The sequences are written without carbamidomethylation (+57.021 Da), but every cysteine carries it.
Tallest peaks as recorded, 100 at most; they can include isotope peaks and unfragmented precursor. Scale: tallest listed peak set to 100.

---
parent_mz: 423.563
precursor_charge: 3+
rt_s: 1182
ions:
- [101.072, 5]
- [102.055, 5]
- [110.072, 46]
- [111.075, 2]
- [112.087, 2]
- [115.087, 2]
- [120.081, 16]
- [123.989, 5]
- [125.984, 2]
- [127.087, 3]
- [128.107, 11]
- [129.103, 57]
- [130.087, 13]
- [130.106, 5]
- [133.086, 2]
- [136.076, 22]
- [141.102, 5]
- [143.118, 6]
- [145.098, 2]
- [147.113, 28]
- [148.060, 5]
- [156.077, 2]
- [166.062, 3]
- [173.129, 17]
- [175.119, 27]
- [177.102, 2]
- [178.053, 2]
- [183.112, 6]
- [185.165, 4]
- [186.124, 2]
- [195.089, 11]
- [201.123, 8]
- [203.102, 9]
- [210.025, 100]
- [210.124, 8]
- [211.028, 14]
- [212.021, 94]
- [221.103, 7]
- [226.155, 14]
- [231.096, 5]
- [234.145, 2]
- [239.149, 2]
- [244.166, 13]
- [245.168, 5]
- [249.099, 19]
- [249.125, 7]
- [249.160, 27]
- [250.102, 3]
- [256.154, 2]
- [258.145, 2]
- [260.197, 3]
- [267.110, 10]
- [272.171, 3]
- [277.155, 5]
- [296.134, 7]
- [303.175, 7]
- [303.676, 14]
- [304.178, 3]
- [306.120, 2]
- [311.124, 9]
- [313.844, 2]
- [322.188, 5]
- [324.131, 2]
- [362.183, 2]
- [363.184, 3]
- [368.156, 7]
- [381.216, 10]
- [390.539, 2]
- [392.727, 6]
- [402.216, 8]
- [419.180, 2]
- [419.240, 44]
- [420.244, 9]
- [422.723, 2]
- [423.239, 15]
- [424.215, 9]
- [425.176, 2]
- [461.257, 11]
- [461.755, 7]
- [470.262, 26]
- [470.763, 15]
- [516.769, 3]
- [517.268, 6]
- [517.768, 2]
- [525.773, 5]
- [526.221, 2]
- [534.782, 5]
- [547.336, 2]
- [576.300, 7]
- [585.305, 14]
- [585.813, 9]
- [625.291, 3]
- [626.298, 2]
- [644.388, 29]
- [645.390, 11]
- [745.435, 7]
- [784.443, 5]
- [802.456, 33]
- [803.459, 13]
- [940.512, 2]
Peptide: VTEHGTPKPFR, probability 99%
Modified residues: none
Intensity explained: 40%
Protein match: Rho guanine nucleotide exchange factor 12 (ARHGEF12, Q9NZN5)
Protein's organism: Homo sapiens
Order not shown by the fragments: none
What each peak is: 102.055 is immonium E, 110.072 is immonium H, 111.075 is immonium H 13C, 112.087 is immonium R-17, 120.081 is immonium F, 173.129 is a2, 175.119 is y1, 183.112 is b2-18, 201.123 is b2, 210.124 is y3^2, 296.134 is int(HGT), 304.178 is y2-18, 306.120 is int(EHG-18), 313.844 is y8^3, 322.188 is y2, 324.131 is int(EHG), 368.156 is int(TEH), 390.539 is y10^3, 392.727 is y7-18^2, 402.216 is y3-17, 419.240 is y3, 420.244 is y3 13C, 425.176 is int(TEHG), 461.257 is y8-18^2, 461.755 is y8-18^2 13C, 470.262 is y8^2, 470.763 is y8^2 13C, 525.773 is y9-18^2, 534.782 is y9^2, 547.336 is y4, 576.300 is y10-18^2, 585.305 is y10^2, 625.291 is b6, 626.298 is b6 13C, 644.388 is y5, 645.390 is y5 13C, 745.435 is y6, 784.443 is y7-18, 802.456 is y7, 803.459 is y7 13C

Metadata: Sample species: Homo sapiens. The digest was prepared with trypsin. The fragmentation method was HCD.